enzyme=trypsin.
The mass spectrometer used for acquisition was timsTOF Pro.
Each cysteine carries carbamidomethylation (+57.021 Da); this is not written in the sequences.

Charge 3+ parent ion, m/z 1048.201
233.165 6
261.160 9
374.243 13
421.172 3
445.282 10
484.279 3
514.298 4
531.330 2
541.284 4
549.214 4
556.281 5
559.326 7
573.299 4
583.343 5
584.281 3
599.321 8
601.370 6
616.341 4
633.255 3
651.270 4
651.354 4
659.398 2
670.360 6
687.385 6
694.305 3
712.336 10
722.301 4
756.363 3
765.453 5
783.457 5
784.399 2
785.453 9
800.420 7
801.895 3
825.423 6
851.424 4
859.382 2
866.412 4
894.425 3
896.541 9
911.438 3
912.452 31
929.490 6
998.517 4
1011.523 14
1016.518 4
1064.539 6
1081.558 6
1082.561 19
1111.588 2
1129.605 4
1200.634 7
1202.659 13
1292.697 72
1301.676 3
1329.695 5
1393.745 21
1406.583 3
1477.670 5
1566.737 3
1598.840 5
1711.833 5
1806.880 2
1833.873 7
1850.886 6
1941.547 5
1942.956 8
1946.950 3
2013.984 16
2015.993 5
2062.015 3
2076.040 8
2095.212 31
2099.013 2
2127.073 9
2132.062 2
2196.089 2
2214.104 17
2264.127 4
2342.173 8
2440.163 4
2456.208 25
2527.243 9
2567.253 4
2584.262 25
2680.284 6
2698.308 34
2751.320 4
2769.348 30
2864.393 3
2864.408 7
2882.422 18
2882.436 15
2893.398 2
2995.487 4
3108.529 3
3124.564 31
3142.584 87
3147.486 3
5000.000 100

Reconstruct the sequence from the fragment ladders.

The precursor ion at m/z 1048.201 carries charge 3+, so its neutral mass is 3141.581 Da.

Series: y; read from: C-terminus; start: water plus a proton (19.018):
y? 584.281: +565.263 = a gap, not read here
y? 712.336: +128.055 = Q
y? 825.423: +113.087 = L/I
y? 912.452: +87.029 = S
y? 1011.523: +99.071 = V
y? 1082.561: +71.038 = A
y? 1292.697: +210.136 = a gap that may be L/I + P (this step gives no order)
y? 1393.745: +101.048 = T
y? 1942.956: +549.211 = a gap, not read here
y? 2013.984: +71.028 = A
y? 2127.073: +113.089 = L/I
y? 2214.104: +87.031 = S
y? 2342.173: +128.069 = Q
y? 2456.208: +114.035 = N
y? 2527.243: +71.035 = A
y? 2584.262: +57.019 = G
y? 2698.308: +114.046 = N
y? 2769.348: +71.040 = A
y? 2882.422: +113.074 = L/I
y? 2995.487: +113.065 = L/I
Intact peptide (MH+) less the final y ion: 147.10 = F

Stepping through the b ions from the N-terminus, beginning from a proton (1.007):
b2 261.160: +260.153 = a gap that may be F + L/I (this step gives no order)
b3 374.243: +113.083 = L/I
b4 445.282: +71.039 = A
b5 559.326: +114.044 = N
b6 616.341: +57.015 = G
b7 687.385: +71.044 = A
b9 929.490: +242.105 = a gap that may be N + Q (this step gives no order)
b10 1016.518: +87.028 = S
b11 1129.605: +113.087 = L/I
b12 1200.634: +71.029 = A
b13 1301.676: +101.042 = T
b? 1850.886: +549.210 = a gap, not read here
b? 2132.062: +281.176 = a gap, not read here

Across the two ladders, b 1301.676 to the complement of y 1393.745: 448.17 = a gap, not read here

That gives FLLANGANQSLAT{448.17}T{210.136}AVSLQ{565.263}; these steps do not settle the rest. Mass does not tell L from I, so L stands for either.

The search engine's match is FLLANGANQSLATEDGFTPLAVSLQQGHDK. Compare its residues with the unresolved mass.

EDGF weighs 448.159, for the gap of 448.17.
PL weighs 210.137, for the gap of 210.136.
QGHDK weighs 565.261, for the gap of 565.263.
Whole peptide: calculated 3141.573 Da, measured 3141.581.

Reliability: 99%
Peak annotations:
m/z 233.165: a2
m/z 261.160: b2
m/z 374.243: b3
m/z 421.172: int(DGFT)
m/z 445.282: b4
m/z 531.330: a5
m/z 559.326: b5
m/z 584.281: y5
m/z 599.321: b6-NH3
m/z 616.341: b6
m/z 670.360: b7-NH3
m/z 687.385: b7
m/z 712.336: y6
m/z 784.399: b8-NH3
m/z 825.423: y7
m/z 912.452: y8
m/z 929.490: b9
m/z 998.517: b10-H2O
m/z 1011.523: y9
m/z 1016.518: b10
m/z 1064.539: y10-H2O
m/z 1082.561: y10
m/z 1111.588: b11-H2O
m/z 1129.605: b11
m/z 1200.634: b12
m/z 1292.697: y12
m/z 1301.676: b13
m/z 1393.745: y13
m/z 1833.873: b18-NH3
m/z 1850.886: b18
m/z 1942.956: y18
m/z 2013.984: y19
m/z 2127.073: y20
m/z 2132.062: b21
m/z 2196.089: y21-H2O
m/z 2214.104: y21
m/z 2342.173: y22
m/z 2456.208: y23
m/z 2527.243: y24
m/z 2567.253: y25-NH3
m/z 2584.262: y25
m/z 2680.284: y26-H2O
m/z 2698.308: y26
m/z 2751.320: y27-H2O
m/z 2769.348: y27
m/z 2864.408: b28-NH3
m/z 2882.422: y28
m/z 2995.487: y29
m/z 3142.584: prec